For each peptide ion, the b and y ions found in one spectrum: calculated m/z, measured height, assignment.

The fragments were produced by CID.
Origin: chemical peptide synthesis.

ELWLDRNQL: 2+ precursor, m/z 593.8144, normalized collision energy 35
243.1339 → 16 b2
260.1605 → 4 y2
265.6559 → 1 y4^2+
323.1694 → 1 y5^2+
374.2034 → 5 y3
379.7114 → 2 y6^2+
407.2163 → 7 b6^2+
429.2133 → 25 b3
464.2378 → 26 b7^2+
472.7511 → 74 y7^2+
528.2671 → 100 b8^2+
529.2931 → 10 y8^2+
530.3045 → 25 y4
542.2973 → 17 b4
645.3315 → 75 y5
657.3243 → 4 b5
758.4155 → 53 y6
813.4254 → 11 b6
927.4683 → 8 b7
944.4948 → 34 y7
1055.5269 → 2 b8
1057.5789 → 1 y8

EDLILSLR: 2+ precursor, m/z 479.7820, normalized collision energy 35
175.1190 → 3 y1
245.0768 → 3 b2
288.2030 → 14 y2
301.2052 → 1 y5^2+
357.7473 → 2 y6^2+
358.1609 → 8 b3
375.2350 → 66 y3
415.2607 → 1 y7^2+
471.2449 → 27 b4
488.3191 → 100 y4
584.3290 → 5 b5
601.4032 → 13 y5
671.3610 → 1 b6
714.4872 → 5 y6
784.4451 → 1 b7
829.5142 → 1 y7

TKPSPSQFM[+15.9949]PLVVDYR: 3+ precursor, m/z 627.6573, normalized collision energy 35
227.1082 → 1 y3^2+
230.1499 → 10 b2
256.1474 → 1 b5^2+
326.1767 → 1 y5^2+
327.2027 → 1 b3
338.1823 → 34 y2
382.7187 → 1 y6^2+
414.2347 → 3 b4
431.2451 → 26 y7^2+
437.2269 → 2 b8^2+
453.2092 → 6 y3
504.7628 → 6 y8^2+
510.7446 → 17 b9^2+
511.2875 → 17 b5
552.2776 → 27 y4
559.2710 → 2 b10^2+
578.2970 → 6 y9^2+
598.3195 → 4 b6
615.8130 → 21 b11^2+
642.3263 → 2 y10^2+
651.3461 → 32 y5
665.3472 → 11 b12^2+
714.8814 → 4 b13^2+
726.3781 → 5 b7
734.3687 → 11 y12^2+
764.4301 → 4 y6
772.3949 → 50 b14^2+
826.4111 → 100 y14^2+
853.9266 → 2 b15^2+
861.4828 → 66 y7
873.4465 → 5 b8
890.4586 → 1 y15^2+
1008.5182 → 3 y8
1020.4819 → 14 b9
1155.5867 → 1 y9
1230.6188 → 1 b11

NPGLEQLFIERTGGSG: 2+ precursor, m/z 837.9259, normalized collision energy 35
269.1244 → 2 b3
277.1143 → 1 y4
378.1619 → 7 y5
382.2085 → 4 b4
462.2327 → 1 y9^2+
511.2511 → 6 b5
518.7747 → 1 y10^2+
534.2631 → 30 y6
582.8040 → 1 y11^2+
639.3097 → 9 b6
647.3253 → 1 y12^2+
649.3486 → 9 b11^2+
663.3057 → 44 y7
699.8724 → 20 b12^2+
703.8674 → 2 y13^2+
728.3832 → 16 b13^2+
732.3781 → 4 y14^2+
752.3937 → 21 b7
756.8939 → 24 b14^2+
776.3897 → 37 y8
780.9045 → 100 y15^2+
800.4099 → 38 b15^2+
899.4622 → 19 b8
923.4581 → 51 y9
1012.5462 → 18 b9
1036.5422 → 18 y10
1141.5887 → 17 b10
1164.6007 → 16 y11
1293.6433 → 16 y12
1297.6899 → 18 b11
1398.7375 → 4 b12
1406.7274 → 3 y13
1455.7590 → 1 b13
1463.7489 → 3 y14
1512.7805 → 1 b14
1560.8016 → 1 y15
1599.8125 → 1 b15

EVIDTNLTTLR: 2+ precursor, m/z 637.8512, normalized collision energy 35
229.1183 → 21 b2
288.2030 → 15 y2
342.2024 → 7 b3
359.2163 → 1 y6^2+
389.2507 → 60 y3
409.7402 → 2 y7^2+
457.2293 → 9 b4
467.2536 → 4 y8^2+
490.2984 → 100 y4
523.7957 → 47 y9^2+
558.2770 → 21 b5
573.3299 → 5 y10^2+
603.3824 → 32 y5
672.3199 → 5 b6
717.4254 → 50 y6
785.4039 → 18 b7
818.4730 → 39 y7
886.4517 → 17 b8
933.5000 → 81 y8
987.4993 → 4 b9
1046.5841 → 61 y9
1100.5834 → 8 b10
1145.6525 → 1 y10

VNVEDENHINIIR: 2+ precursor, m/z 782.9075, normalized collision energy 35
288.2030 → 11 y2
313.1870 → 7 b3
383.2401 → 6 y6^2+
401.2871 → 20 y3
440.2616 → 3 y7^2+
442.2296 → 7 b4
469.2041 → 2 b8^2+
504.7829 → 3 y8^2+
515.3300 → 79 y4
525.7462 → 3 b9^2+
557.2566 → 10 b5
562.2964 → 16 y9^2+
582.7676 → 6 b10^2+
626.8177 → 28 y10^2+
628.4141 → 50 y5
639.3097 → 1 b11^2+
676.3519 → 79 y11^2+
686.2991 → 5 b6
733.3734 → 46 y12^2+
765.4730 → 100 y6
800.3421 → 3 b7
879.5159 → 41 y7
937.4010 → 30 b8
1008.5585 → 33 y8
1050.4851 → 43 b9
1123.5854 → 47 y9
1164.5280 → 52 b10
1252.6281 → 29 y10
1277.6121 → 17 b11
1351.6964 → 10 y11
1390.6962 → 23 b12
1465.7394 → 1 y12